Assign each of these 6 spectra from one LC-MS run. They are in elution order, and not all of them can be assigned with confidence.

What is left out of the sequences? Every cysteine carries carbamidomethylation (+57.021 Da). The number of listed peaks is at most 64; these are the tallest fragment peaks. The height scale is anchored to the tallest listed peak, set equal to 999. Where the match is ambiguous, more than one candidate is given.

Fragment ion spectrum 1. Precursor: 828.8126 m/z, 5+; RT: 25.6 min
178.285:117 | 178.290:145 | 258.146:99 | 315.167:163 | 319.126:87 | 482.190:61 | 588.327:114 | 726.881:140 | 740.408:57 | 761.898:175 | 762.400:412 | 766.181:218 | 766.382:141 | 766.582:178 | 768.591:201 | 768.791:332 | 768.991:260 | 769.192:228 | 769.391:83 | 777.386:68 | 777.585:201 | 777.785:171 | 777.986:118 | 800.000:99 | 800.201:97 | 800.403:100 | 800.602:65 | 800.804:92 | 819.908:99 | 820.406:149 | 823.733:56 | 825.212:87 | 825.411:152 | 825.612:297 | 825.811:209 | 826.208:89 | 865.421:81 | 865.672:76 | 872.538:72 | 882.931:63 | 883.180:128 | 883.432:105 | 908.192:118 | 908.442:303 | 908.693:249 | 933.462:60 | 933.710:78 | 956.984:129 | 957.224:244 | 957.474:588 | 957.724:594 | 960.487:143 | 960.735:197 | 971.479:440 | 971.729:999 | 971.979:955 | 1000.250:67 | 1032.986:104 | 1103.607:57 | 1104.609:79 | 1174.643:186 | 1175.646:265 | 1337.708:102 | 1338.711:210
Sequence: unassigned

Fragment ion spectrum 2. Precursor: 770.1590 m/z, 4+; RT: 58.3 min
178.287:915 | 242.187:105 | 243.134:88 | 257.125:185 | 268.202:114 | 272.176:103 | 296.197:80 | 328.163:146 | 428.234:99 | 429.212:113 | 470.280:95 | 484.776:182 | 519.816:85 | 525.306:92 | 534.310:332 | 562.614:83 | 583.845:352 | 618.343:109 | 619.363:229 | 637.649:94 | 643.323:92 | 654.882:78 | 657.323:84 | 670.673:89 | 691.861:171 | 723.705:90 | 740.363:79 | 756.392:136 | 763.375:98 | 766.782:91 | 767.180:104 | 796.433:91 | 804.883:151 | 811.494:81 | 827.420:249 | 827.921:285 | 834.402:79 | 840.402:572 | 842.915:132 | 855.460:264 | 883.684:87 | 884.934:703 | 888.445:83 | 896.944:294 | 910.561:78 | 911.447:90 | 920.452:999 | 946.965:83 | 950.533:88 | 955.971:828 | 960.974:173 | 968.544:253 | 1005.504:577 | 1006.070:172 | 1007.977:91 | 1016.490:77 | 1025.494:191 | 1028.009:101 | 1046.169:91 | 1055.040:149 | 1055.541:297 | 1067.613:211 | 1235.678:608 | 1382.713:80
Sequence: GAQATDIVVLVVAADDGVM[Oxidation]PQTIEAIQHAK as its M+1 isotope
Conf.: probable
Competing matches: none found
Identified fragments:
796.433 y7
1235.678 y11
618.343 y11^2
1382.713 y12
691.861 y12^2
827.420 y15^2
884.934 y16^2
920.452 y17^2
955.971 y18^2
637.649 y18^3
1005.504 y19^2
670.673 y19^3
1055.040 y20^2
257.125 b3
328.163 b4
429.212 b5
657.323 b7
756.392 b8
855.460 b9
968.544 b10
1067.613 b11
911.447 y17-H2O^2
946.965 y18-H2O^2
950.533 b10-H2O
243.134 internal-IE
827.921 y15^2 isotope
1055.541 y20^2 isotope

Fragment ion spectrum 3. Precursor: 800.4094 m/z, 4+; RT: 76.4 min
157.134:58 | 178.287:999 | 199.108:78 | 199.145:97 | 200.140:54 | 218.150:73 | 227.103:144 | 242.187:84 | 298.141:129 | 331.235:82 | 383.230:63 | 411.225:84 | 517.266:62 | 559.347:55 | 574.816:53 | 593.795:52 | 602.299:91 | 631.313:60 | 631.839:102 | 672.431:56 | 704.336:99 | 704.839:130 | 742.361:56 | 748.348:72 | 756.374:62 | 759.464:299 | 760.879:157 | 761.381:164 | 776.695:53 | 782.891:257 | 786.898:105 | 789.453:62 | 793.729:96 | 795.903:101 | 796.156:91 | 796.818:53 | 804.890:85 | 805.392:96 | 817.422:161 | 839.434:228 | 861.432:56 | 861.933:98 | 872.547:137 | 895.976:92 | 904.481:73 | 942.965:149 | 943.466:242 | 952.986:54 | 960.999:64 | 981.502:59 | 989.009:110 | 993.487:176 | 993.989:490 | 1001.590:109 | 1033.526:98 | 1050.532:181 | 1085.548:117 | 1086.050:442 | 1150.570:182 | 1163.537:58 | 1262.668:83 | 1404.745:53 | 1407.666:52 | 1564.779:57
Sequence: INFGVSATYPPFESIGANNEIVGFDIDLAK
Conf.: uncertain
Competing matches: none found
Identified fragments:
218.150 y2
331.235 y3
559.347 y5
411.225 y7^2
952.986 y18^2
1050.532 b10
861.432 y8-NH3
200.140 a2
795.903 precursor-H2O^4
796.156 precursor-NH3^4

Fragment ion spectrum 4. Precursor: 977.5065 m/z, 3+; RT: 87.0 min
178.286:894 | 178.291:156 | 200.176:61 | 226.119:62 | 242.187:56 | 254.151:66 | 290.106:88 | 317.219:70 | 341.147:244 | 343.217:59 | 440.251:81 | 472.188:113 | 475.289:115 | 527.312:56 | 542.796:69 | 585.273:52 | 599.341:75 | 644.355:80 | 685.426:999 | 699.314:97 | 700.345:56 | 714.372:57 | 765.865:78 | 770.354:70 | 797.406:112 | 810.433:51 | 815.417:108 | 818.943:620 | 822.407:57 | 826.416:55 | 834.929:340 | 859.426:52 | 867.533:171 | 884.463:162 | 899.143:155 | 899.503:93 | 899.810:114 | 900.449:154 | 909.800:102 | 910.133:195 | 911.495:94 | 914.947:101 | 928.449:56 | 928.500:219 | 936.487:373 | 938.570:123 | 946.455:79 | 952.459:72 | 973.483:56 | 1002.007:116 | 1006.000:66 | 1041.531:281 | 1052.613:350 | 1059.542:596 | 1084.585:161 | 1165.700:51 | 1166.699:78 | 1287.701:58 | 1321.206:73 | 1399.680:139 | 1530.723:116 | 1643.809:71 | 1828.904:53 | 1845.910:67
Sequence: not identified

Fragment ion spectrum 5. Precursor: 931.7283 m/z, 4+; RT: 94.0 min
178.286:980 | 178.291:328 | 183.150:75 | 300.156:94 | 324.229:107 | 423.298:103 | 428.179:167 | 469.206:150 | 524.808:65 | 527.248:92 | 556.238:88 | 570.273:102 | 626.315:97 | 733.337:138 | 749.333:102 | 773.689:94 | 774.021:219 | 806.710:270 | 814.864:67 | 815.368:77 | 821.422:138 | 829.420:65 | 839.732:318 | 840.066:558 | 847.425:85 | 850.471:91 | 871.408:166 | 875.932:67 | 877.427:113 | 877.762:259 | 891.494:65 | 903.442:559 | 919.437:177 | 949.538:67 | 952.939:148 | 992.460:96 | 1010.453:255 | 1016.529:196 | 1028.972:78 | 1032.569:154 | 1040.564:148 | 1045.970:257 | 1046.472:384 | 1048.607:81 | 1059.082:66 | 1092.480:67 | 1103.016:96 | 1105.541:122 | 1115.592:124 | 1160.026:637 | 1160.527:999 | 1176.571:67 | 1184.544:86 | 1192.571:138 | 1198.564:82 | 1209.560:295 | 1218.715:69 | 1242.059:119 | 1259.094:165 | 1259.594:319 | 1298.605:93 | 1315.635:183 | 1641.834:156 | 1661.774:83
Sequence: ALMM[Oxidation]STNNILSPANGEPIIVPSQDVVLGLYYMTR
Conf.: uncertain
Competing matches: ALM[Oxidation]MSTNNILSPANGEPIIVPSQDVVLGLYYMTR (uncertain)
Too few site-determining ions to place the modification firmly.
Identified fragments for the first candidate:
570.273 y4
733.337 y5
903.442 y7
1016.529 y8
1115.592 y9
1641.834 y14
821.422 y14^2
1032.569 y18^2
992.460 b9
1105.541 b10
1192.571 b11

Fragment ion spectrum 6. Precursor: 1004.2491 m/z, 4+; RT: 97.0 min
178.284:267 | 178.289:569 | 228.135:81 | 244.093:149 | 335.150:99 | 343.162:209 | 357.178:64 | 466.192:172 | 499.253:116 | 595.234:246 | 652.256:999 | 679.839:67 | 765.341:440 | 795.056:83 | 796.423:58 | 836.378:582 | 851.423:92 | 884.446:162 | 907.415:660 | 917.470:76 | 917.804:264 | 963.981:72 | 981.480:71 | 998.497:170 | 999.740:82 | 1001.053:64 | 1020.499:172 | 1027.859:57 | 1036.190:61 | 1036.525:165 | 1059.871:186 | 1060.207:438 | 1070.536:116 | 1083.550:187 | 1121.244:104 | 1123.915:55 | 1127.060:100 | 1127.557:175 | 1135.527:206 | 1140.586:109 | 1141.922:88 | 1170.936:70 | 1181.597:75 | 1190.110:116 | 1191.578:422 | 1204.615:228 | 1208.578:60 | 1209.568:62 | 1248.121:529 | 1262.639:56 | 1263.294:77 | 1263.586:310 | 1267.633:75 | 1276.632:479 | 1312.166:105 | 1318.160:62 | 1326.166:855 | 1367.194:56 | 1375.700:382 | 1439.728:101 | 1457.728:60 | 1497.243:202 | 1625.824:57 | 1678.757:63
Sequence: no reliable match
Part of the spectrum fits: ELEAAMRDDTILVSIMHVNNEIGVVQDIAAIGEMCR, 4+, precursor 1004.00. Ions: y2 335.150, y3 466.192, y4 595.234, y5 652.256, y6 765.341, y7 836.378, y8 907.415, y9 1020.499, y10 1135.527, y11 1263.586, b13 1457.728

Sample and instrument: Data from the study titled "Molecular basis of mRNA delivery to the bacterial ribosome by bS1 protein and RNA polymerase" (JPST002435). The sample material stems from Escherichia coli. The study examines how the 30S ribosomal subunit is recruited to mRNAs by ribosomal protein bS1 and RNA polymerase, combining cryo-EM, single-molecule fluorescence and whole-cell cross-linking mass spectrometry. These runs are peptide size-exclusion fractions of one cross-linked E. coli sample enriched by RNA polymerase (RpoB) pull-down, each injected once or twice. Recorded for this sample: fraction: peptide SEC fraction 5. Digest: trypsin. Peptides were fragmented with HCD and the spectra were recorded on Orbitrap Fusion Lumos.